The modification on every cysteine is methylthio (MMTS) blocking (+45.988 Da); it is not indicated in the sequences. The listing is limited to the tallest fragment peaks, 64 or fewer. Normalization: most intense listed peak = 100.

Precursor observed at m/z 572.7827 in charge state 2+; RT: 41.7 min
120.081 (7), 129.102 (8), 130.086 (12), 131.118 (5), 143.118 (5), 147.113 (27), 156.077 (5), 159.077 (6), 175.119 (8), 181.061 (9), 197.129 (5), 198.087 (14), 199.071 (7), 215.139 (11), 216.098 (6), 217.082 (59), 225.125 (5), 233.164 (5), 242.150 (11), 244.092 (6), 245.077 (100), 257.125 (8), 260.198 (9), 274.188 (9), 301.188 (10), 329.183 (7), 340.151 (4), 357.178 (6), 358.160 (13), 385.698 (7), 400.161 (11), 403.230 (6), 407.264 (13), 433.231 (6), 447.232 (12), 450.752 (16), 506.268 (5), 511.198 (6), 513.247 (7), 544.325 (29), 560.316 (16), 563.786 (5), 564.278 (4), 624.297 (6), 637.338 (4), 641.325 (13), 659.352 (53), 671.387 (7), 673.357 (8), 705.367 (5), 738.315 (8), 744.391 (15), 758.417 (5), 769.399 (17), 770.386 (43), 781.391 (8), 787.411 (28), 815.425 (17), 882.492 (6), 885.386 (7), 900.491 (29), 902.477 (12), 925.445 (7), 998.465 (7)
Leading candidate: VEEQDHFLK
How sure: 0.90
Other possibilities: -
Modifications: none
Molecular formula: C51H77N13O17
Precursor mass error: -4.5 ppm
Intensity explained: 38%
Bond coverage: 6 of 8
Measured neutral mass: 1143.551 Da
Order not fixed by the main ion series: V1-E3
Interpreted peaks:
120.081: immonium F
129.102: y1-H2O
130.086: y1-NH3
147.113: y1
260.198: y2
340.151: b3-H2O
358.160: b3
385.698: y6-NH3^2
400.161: int(DHF)
407.264: y3
513.247: int(DHFL)
544.325: y4
563.786: prec-H2O^2
564.278: prec-NH3^2
659.352: y5
738.315: b6
769.399: y6-H2O
770.386: y6-NH3
787.411: y6
885.386: b7
998.465: b8

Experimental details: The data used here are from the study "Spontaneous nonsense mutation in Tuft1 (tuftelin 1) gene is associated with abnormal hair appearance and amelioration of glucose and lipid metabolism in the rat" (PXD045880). Species sampled: Rattus norvegicus. Recorded for this sample: strain: BXH6 recombinant inbred; material: liver; genotype: Tuft1 nonsense mutant. Digestion protease: trypsin. Instrument: Orbitrap Exploris 480, HCD.